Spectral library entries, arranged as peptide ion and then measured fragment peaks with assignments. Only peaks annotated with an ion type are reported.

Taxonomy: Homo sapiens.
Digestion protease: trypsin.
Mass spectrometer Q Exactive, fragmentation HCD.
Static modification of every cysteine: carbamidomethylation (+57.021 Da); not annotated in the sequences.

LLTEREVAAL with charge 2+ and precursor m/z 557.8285
132.1019	55	y1
143.0815	15	int(AA)
143.1179	18	int(VA-CO)
171.1129	7	int(VA)
199.1805	80	a2
203.1390	42	y2
227.1752	26	b2
447.7558	9	b8-H2O++
484.2751	6	y5-H2O
658.3902	7	y6
742.4088	19	b6
787.4296	11	y7
813.4835	14	a7
841.4777	28	b7
870.4677	19	y8-H2O
884.5219	21	a8
888.4775	100	y8
912.5143	59	b8
955.5577	17	a9
983.5513	38	b9
1001.5629	17	y9
P(correct): 0.99

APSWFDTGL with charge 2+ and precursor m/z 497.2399
132.1019	100	y1
141.1022	23	a2
159.0916	35	imm(W)
169.0970	21	b2
171.1127	13	y2-H2O
189.1232	92	y2
238.1181	10	b3-H2O
256.1288	15	b3
353.1606	15	int(PSW-H2O)
371.1710	23	int(PSW)
387.1856	6	y4-H2O
405.1956	7	y4
414.2129	24	a4
424.1962	14	b4-H2O
442.2083	13	b4
518.2421	8	int(PSWF)
589.2782	11	b5
633.2690	6	int(PSWFD)
704.3082	6	b6
787.3367	7	b7-H2O
P(correct): 0.99

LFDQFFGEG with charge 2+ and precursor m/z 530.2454
187.0712	62	y2-H2O
205.0817	83	y2
205.0975	5	int(FG)
233.1647	40	a2
244.0924	58	y3-H2O
261.1595	18	b2
262.1029	100	y3
267.1491	21	int(FF-CO)
276.1336	3	int(QF)
295.1447	18	int(FF)
352.1649	8	int(FFG)
391.1603	38	y4-H2O
409.1721	15	y4
504.2444	8	b4
538.2295	6	y5-H2O
651.3107	3	b5
P(correct): 0.99